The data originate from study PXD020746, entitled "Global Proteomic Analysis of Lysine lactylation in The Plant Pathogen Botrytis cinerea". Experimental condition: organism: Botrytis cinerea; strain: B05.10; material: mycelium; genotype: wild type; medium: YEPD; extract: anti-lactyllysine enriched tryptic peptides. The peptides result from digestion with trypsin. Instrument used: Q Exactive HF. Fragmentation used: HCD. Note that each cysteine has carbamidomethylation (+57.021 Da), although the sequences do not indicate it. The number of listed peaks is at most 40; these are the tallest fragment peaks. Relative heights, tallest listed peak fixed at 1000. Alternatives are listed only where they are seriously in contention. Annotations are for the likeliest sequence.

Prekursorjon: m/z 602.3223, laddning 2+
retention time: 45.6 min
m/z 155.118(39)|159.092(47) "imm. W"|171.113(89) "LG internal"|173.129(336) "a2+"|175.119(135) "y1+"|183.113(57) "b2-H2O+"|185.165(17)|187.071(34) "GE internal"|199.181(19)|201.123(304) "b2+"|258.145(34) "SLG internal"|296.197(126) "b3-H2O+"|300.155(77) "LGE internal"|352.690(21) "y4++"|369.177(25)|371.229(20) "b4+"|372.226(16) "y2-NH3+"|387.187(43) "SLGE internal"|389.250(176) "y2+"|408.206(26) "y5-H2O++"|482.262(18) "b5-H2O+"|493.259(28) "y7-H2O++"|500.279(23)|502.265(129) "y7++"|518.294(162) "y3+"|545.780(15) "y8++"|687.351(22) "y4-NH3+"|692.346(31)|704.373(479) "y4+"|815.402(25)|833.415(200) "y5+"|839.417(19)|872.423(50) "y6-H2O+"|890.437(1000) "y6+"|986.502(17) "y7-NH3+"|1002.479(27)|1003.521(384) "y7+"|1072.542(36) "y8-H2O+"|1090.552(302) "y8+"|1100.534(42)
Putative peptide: LSLGEWEK(+86.04)R
P(correct): 90%
Modifications: hydroxyisobutyrylation on K8
Monoisotopic mass: 1202.6295 Da
Precursor error: +0.4 ppm